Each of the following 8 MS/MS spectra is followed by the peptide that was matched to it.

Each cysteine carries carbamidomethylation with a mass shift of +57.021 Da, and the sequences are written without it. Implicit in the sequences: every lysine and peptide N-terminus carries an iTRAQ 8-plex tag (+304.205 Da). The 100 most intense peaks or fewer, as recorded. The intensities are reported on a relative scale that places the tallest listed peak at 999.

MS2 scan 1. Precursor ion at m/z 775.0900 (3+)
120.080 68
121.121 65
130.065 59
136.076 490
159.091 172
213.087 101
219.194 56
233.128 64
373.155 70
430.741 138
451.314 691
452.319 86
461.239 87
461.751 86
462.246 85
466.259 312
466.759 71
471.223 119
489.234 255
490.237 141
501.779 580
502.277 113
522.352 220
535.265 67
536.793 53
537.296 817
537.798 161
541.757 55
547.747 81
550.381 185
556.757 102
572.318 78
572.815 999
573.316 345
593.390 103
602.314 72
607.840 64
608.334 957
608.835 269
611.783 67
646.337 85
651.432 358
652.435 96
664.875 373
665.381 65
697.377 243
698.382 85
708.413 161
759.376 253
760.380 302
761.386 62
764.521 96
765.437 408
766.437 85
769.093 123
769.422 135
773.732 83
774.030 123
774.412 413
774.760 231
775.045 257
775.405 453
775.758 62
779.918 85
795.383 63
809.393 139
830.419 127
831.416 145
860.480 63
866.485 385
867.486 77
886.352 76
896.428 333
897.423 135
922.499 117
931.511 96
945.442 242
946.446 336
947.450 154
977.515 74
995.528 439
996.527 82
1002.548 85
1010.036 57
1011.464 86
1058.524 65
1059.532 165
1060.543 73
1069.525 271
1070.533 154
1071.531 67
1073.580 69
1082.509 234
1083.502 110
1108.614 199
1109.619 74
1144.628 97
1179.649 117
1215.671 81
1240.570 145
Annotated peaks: 451.31 (y1) | 995.53 (y7) | 765.44 (y5) | 866.49 (y6) | 522.35 (y2) | 1108.61 (y8) | 708.41 (y4) | 769.42 (precursor-H2O^3+i) | 769.09 (precursor-H2O^3) | 1179.65 (y9) | 593.39 (y3) | 1144.63 (b11) | 931.51 (b8) | 452.32 (y1+i) | 766.44 (y5+i) | 1002.55 (b9) | 996.53 (y7+i) | 1215.67 (b12) | 867.49 (y6+i) | 1109.62 (y8+i) | 977.52 (y7-H2O) | 1073.58 (b10) | 121.12 (tag reporter) | 860.48 (b7)
Top hit: AAAEAAAAAAAAIETGDAAK
Posterior probability: 99%
Calculated monoisotopic mass: 2322.2641 Da
Error: -6.8 ppm
Matched intensity: 22%
Residues whose order the peaks leave open: A1-A7

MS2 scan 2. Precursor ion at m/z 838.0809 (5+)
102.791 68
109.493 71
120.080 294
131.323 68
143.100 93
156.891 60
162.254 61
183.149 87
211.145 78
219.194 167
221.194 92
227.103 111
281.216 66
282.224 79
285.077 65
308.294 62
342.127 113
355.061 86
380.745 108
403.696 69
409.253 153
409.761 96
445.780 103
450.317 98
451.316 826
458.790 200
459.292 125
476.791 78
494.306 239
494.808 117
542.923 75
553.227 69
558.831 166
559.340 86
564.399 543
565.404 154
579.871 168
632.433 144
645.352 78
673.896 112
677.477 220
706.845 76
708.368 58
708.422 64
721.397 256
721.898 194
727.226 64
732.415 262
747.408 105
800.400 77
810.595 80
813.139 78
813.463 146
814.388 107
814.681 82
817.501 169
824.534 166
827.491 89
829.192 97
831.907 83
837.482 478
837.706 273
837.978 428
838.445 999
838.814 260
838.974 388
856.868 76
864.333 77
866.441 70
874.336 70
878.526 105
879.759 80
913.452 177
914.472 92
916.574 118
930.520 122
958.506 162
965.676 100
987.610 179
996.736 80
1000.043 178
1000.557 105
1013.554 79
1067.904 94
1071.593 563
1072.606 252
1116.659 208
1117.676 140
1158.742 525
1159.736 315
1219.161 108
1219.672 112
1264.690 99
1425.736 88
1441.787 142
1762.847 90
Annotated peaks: 451.32 (y1) | 564.40 (y2) | 1158.74 (y8) | 1159.74 (y8+i) | 677.48 (y3) | 1116.66 (b8) | 987.61 (b7) | 817.50 (b5) | 579.87 (y8^2) | 565.40 (y2+i) | 632.43 (b3) | 916.57 (b6) | 878.53 (y14^2)
Top hit: TLIQGVAEFCPEAVIAIISNPVNSTVPIAAEILK
Posterior probability: 90%
Calculated monoisotopic mass: 4185.3584 Da
Error: +2.3 ppm
Matched intensity: 24%
Residues whose order the peaks leave open: T1-I3, Q4-G5, F9-N20, P21-V26, P27-E31

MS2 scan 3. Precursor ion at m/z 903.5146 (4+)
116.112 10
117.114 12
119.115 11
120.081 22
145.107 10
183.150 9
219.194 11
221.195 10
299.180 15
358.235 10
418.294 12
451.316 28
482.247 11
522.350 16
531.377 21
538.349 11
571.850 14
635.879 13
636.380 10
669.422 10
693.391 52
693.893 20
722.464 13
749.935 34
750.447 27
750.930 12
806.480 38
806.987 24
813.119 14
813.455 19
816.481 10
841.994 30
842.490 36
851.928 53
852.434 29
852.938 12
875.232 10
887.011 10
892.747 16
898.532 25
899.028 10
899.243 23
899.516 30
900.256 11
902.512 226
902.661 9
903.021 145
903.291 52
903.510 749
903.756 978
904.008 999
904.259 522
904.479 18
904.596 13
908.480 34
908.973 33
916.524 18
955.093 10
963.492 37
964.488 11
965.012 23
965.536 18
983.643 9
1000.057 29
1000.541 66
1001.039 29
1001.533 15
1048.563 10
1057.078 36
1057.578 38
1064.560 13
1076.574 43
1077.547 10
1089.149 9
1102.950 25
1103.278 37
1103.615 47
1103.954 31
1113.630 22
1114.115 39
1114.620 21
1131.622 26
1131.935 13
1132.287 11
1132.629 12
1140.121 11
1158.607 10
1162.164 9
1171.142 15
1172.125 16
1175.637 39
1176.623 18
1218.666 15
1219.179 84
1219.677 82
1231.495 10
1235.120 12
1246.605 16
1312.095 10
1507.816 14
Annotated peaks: 904.01 (precursor^4+2i) | 903.76 (precursor^4+i) | 903.51 (precursor^4) | 904.26 (precursor^4+3i) | 1000.54 (y18^2) | 851.93 (y15^2) | 693.39 (b6^2) | 1057.58 (y19^2+i) | 806.48 (b8^2) | 842.49 (b9^2+i) | 1057.08 (y19^2) | 749.94 (b7^2) | 908.48 (y16^2) | 841.99 (b9^2) | 1001.04 (y18^2+i) | 852.43 (y15^2+i) | 898.53 (b10^2) | 806.99 (b8^2+i) | 965.01 (y17^2) | 899.24 (precursor-NH3^4) | 1113.63 (y20^2) | 693.89 (b6^2+i) | 1171.14 (y21^2) | 1001.53 (y18^2+2i) | 571.85 (b4^2) | 635.88 (b5^2) | 117.11 (tag reporter) | 852.94 (y15^2+2i) | 119.12 (tag reporter) | 899.03 (b10^2+i) | 1048.56 (y19-NH3^2) | 116.11 (tag reporter) | 955.09 (b11^2) | 358.24 (y6^2) | 636.38 (b5^2+i) | 1162.16 (b15^2) | 1089.15 (b14-NH3^2)
Top hit: YKELQDIIAILGIDELSEEDRLTVAR
Posterior probability: 90%
Calculated monoisotopic mass: 3610.0079 Da
Error: +5.9 ppm
Matched intensity: 71%
Residues whose order the peaks leave open: Y1-L4, G12-E15, L16-D20, R21-R26

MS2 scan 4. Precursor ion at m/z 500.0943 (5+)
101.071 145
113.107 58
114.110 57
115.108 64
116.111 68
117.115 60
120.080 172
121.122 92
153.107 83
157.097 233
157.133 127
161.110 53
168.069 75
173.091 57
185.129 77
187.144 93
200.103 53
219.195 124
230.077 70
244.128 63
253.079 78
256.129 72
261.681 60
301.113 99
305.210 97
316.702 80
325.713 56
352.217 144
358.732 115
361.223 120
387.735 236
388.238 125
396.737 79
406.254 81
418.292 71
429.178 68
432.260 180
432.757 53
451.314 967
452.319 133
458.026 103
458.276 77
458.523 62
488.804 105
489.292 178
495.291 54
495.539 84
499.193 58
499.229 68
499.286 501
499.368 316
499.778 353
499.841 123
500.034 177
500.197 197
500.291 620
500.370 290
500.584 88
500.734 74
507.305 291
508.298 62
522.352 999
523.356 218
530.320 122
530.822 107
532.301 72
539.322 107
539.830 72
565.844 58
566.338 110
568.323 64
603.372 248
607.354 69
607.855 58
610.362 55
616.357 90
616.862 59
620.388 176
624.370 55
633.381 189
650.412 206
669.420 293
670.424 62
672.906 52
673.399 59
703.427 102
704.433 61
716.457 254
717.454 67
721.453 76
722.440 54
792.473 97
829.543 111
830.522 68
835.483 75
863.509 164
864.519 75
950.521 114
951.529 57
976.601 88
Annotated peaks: 522.35 (y2) | 451.31 (y1) | 507.31 (b2) | 523.36 (y2+i) | 650.41 (y3) | 633.38 (y3-NH3) | 489.29 (b2-H2O) | 620.39 (b3) | 863.51 (b6) | 101.07 (imm. Q) | 452.32 (y1+i) | 157.13 (int AI-CO) | 361.22 (y4^2) | 950.52 (y7) | 703.43 (b4-H2O) | 301.11 (int DGGA) | 792.47 (b5) | 305.21 (tag ion) | 121.12 (tag reporter) | 976.60 (b7) | 406.25 (b1) | 185.13 (int AI) | 721.45 (b4) | 835.48 (y6) | 864.52 (b6+i) | 532.30 (y8^2) | 230.08 (int DGG) | 116.11 (tag reporter) | 115.11 (tag reporter) | 244.13 (int TAA) | 704.43 (b4-H2O+i) | 261.68 (y2^2) | 117.12 (tag reporter) | 113.11 (tag reporter) | 951.53 (y7+i) | 173.09 (int TA) | 114.11 (tag reporter) | 325.71 (y3^2) | 624.37 (y10^2) | 200.10 (int AQ)
Top hit: TTLTAAITATLALDGGAQAK
Posterior probability: 99%
Calculated monoisotopic mass: 2495.4420 Da
Error: -2.8 ppm
Matched intensity: 43%
Residues whose order the peaks leave open: T8-T10, L11-A12

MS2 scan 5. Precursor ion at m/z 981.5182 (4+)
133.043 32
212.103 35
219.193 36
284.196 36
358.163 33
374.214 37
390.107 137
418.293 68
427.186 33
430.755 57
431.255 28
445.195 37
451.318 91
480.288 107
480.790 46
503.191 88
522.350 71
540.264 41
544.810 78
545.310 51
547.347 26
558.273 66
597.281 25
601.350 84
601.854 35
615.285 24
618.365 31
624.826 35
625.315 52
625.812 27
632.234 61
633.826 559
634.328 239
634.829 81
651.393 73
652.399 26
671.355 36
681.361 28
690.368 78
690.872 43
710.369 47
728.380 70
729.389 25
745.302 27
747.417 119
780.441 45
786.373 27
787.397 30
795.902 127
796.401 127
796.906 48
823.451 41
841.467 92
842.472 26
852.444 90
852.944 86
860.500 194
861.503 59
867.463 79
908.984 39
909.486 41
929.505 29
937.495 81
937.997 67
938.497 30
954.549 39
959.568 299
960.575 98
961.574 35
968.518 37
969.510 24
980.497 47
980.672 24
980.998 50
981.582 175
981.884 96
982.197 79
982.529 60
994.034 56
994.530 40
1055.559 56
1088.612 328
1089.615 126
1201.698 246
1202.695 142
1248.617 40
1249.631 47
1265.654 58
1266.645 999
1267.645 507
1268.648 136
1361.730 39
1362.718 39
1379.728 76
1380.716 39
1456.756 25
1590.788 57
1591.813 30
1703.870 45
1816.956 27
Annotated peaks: 1266.65 (y9) | 633.83 (y9^2) | 1267.65 (y9+i) | 1088.61 (b7) | 959.57 (b6) | 1201.70 (b8) | 634.33 (y9^2+i) | 860.50 (b5) | 1202.70 (b8+i) | 390.11 (int CND) | 1268.65 (y9+2i) | 1089.62 (b7+i) | 747.42 (b4) | 960.58 (b6+i) | 451.32 (y1) | 503.19 (int ICND) | 634.83 (y9^2+2i) | 867.46 (y5) | 690.37 (y10^2) | 1379.73 (y10) | 651.39 (y3) | 522.35 (y2) | 418.29 (b1) | 861.50 (b5+i) | 1590.79 (b11) | 1055.56 (y7) | 625.32 (y9-NH3^2) | 1249.63 (y9-NH3) | 780.44 (y4) | 1703.87 (b12) | 690.87 (y10^2+i) | 1248.62 (y9-H2O) | 1362.72 (y10-NH3) | 1361.73 (b9) | 968.52 (y6) | 445.20 (int IEDS) | 284.20 (int ILG) | 961.57 (b6+2i) | 624.83 (y9-H2O^2) | 212.10 (int PN) | 358.16 (int IED) | 133.04 (imm. C(cam)) | 618.37 (b3) | 681.36 (y10-H2O^2) | 1816.96 (b13) | 625.81 (y9-NH3^2+i) | 547.35 (b2) | 652.40 (y3+i)
Top hit: IEAELVEICNDILGIIEDSLIPNSTSEEAK
Posterior probability: 99%
Calculated monoisotopic mass: 3922.0594 Da
Error: -4.0 ppm
Matched intensity: 67%
Residues whose order the peaks leave open: N10-D11, G14-L20, P22-N23

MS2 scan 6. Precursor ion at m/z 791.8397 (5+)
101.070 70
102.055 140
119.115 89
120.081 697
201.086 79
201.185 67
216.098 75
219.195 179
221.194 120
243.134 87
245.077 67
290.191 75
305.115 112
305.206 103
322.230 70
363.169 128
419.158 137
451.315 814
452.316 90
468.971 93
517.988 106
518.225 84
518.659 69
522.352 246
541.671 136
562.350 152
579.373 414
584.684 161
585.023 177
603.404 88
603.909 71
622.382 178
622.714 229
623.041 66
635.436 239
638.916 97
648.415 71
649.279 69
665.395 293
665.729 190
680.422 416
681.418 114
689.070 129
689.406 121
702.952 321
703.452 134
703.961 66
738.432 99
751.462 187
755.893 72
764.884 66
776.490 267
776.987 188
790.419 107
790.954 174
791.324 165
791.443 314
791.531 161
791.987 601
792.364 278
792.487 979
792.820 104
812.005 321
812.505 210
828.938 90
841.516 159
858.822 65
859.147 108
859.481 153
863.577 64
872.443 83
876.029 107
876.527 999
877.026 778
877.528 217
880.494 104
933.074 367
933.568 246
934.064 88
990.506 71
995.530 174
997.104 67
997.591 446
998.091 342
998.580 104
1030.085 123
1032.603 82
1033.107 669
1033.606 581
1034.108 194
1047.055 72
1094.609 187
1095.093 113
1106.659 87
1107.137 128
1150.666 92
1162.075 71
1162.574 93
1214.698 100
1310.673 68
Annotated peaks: 876.53 (b10^2) | 451.32 (y1) | 877.03 (b10^2+i) | 1033.11 (b13^2) | 1033.61 (b13^2+i) | 997.59 (b12^2) | 680.42 (y3) | 579.37 (y2) | 933.07 (b11^2) | 998.09 (b12^2+i) | 812.01 (b9^2) | 702.95 (b7^2) | 776.49 (b8^2) | 933.57 (b11^2+i) | 877.53 (b10^2+2i) | 812.51 (b9^2+i) | 1034.11 (b13^2+2i) | 776.99 (b8^2+i) | 751.46 (y4) | 995.53 (y6) | 562.35 (y2-NH3) | 102.06 (imm. E) | 703.45 (b7^2+i) | 880.49 (y5) | 638.92 (b6^2) | 828.94 (y12^2) | 452.32 (y1+i) | 119.12 (tag reporter) | 934.06 (b11^2+2i) | 603.40 (b5^2) | 1106.66 (b14^2) | 243.13 (int LE) | 872.44 (y13^2) | 201.09 (int AE) | 216.10 (int SQ) | 290.19 (y2^2) | 755.89 (y11-H2O^2) | 603.91 (b5^2+i) | 101.07 (imm. Q) | 1310.67 (y9) | 245.08 (int DE) | 764.88 (y11^2)
Top hit: LKLELAQFAELEAFSQFASDLDEATQK
Posterior probability: 99%
Calculated monoisotopic mass: 3954.1394 Da
Error: +5.7 ppm
Matched intensity: 52%
Residues whose order the peaks leave open: L1-L5, F17-A18, S19-L21

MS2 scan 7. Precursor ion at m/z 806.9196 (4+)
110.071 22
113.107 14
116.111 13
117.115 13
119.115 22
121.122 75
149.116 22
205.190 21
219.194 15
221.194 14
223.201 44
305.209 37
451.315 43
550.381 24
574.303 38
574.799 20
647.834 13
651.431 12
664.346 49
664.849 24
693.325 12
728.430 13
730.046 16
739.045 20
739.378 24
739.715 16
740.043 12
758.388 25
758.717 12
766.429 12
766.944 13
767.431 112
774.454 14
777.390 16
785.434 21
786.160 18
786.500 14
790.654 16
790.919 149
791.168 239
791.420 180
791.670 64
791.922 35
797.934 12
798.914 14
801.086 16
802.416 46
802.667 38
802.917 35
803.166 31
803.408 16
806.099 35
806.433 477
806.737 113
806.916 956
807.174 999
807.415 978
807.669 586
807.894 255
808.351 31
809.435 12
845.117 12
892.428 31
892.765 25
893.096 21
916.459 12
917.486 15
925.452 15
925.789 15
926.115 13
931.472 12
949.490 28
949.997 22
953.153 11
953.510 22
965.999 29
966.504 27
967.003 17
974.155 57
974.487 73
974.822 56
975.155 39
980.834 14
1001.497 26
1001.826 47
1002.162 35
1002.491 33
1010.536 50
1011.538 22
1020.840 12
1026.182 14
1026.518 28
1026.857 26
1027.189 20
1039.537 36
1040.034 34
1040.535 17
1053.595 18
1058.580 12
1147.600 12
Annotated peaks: 807.17 (precursor^4+i) | 806.92 (precursor^4) | 791.17 (precursor-CH4SO^4+i) | 791.42 (precursor-CH4SO^4+2i) | 790.92 (precursor-CH4SO^4) | 121.12 (tag reporter) | 791.67 (precursor-CH4SO^4+3i) | 1010.54 (y8) | 664.35 (b7^2) | 802.42 (precursor-H2O^4) | 451.32 (y1) | 574.30 (y9^2) | 802.67 (precursor-NH3^4) | 305.21 (tag ion) | 1039.54 (b13^2) | 802.92 (precursor-NH3^4+i) | 1040.03 (b13^2+i) | 803.17 (precursor-NH3^4+2i) | 892.43 (b20^3) | 966.00 (b12^2) | 949.49 (y15^2) | 966.50 (b12^2+i) | 892.77 (b20^3+i) | 739.38 (b14^3+i) | 664.85 (b7^2+i) | 550.38 (y2) | 950.00 (y15^2+i) | 110.07 (imm. H) | 953.51 (y7) | 1011.54 (y8+i) | 119.12 (tag reporter) | 893.10 (b20^3+2i) | 739.05 (b14^3) | 1040.54 (b13^2+2i) | 967.00 (b12^2+2i) | 739.72 (b14^3+2i) | 925.45 (b21^3) | 925.79 (b21^3+i) | 917.49 (y15-CH4SO^2) | 113.11 (tag reporter) | 116.11 (tag reporter) | 647.83 (y10^2) | 117.12 (tag reporter) | 693.33 (b4) | 916.46 (b11^2) | 1147.60 (y9) | 740.04 (b14^3+3i)
Top hit: EGSDDSKPM[Oxidation]LFVFHGGSGSDVK
Posterior probability: 99%
Calculated monoisotopic mass: 3223.6588 Da
Error: -2.9 ppm
Matched intensity: 50%
Residues whose order the peaks leave open: E1-D4, D5-K7, P8-F11, G16-D20

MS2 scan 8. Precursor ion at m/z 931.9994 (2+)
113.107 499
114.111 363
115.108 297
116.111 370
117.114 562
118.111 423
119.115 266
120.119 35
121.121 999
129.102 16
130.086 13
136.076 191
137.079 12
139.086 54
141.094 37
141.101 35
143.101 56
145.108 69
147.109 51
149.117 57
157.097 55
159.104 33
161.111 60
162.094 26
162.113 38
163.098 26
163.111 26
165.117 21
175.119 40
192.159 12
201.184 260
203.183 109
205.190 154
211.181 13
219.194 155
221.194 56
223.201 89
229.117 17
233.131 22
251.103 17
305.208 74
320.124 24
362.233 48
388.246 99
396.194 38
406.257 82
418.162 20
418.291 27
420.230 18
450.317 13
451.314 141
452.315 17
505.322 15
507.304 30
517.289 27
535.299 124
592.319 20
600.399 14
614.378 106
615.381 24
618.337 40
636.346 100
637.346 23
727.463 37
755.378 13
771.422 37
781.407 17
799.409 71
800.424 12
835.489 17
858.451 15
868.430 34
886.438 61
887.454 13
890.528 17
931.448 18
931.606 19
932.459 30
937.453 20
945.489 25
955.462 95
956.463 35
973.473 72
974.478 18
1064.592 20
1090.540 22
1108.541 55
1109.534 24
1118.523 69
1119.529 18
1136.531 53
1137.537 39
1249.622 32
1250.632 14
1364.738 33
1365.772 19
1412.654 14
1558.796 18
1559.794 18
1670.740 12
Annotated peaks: 121.12 (tag reporter) | 117.11 (tag reporter) | 113.11 (tag reporter) | 118.11 (tag reporter) | 116.11 (tag reporter) | 114.11 (tag reporter) | 115.11 (tag reporter) | 119.12 (tag reporter) | 136.08 (imm. Y) | 451.31 (y1) | 535.30 (b2) | 614.38 (y2) | 636.35 (b3) | 955.46 (b6-H2O) | 406.26 (b1) | 305.21 (tag ion) | 973.47 (b6) | 799.41 (b4) | 1118.52 (b7-H2O) | 886.44 (b5) | 1108.54 (a7) | 1136.53 (b7) | 618.34 (b3-H2O) | 1137.54 (b7+i) | 727.46 (y3) | 956.46 (b6-H2O+i) | 120.12 (tag reporter) | 868.43 (b5-H2O) | 1249.62 (b8) | 507.30 (a2) | 517.29 (b2-H2O) | 615.38 (y2+i) | 637.35 (b3+i) | 1064.59 (y6) | 974.48 (b6+i) | 1119.53 (b7-H2O+i) | 890.53 (y4) | 452.32 (y1+i) | 781.41 (b4-H2O) | 858.45 (a5) | 1250.63 (b8+i) | 137.08 (imm. Y+i)
Top hit: TETYSSYIYK
Posterior probability: 99%
Calculated monoisotopic mass: 1861.9923 Da
Error: -4.3 ppm
Matched intensity: 71%
Residues whose order the peaks leave open: none

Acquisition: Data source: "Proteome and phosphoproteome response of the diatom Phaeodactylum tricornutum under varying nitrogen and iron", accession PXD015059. The sample comes from Phaeodactylum tricornutum. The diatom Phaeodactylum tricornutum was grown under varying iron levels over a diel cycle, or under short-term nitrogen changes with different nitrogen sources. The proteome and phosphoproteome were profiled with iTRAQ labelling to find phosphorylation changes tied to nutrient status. The proteins had been digested by trypsin. Tandem mass spectra were obtained on LTQ Orbitrap Velos.